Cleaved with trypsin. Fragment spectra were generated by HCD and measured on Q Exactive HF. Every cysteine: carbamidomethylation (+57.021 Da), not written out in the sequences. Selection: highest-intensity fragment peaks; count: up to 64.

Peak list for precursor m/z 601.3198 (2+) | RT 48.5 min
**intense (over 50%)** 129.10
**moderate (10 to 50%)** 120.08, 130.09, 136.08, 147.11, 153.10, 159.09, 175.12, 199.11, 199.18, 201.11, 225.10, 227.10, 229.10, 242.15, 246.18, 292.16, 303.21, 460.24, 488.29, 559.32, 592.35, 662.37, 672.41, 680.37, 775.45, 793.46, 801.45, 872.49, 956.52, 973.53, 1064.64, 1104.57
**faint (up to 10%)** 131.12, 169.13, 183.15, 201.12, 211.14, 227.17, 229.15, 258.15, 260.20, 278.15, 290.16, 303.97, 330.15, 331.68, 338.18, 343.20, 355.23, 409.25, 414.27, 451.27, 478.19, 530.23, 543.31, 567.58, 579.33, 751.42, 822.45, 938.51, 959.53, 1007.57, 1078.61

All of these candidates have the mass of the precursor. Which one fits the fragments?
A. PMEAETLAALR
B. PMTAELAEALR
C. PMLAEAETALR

B (PMTAELAEALR).

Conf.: almost certain, 99%
Fragment matches:
175.12	y1
488.29	y4
559.32	y5
672.41	y6
801.45	y7
872.49	y8
973.53	y9
1104.57	y10
229.10	b2
330.15	b3
530.23	b5
956.52	y9-NH3
201.11	a2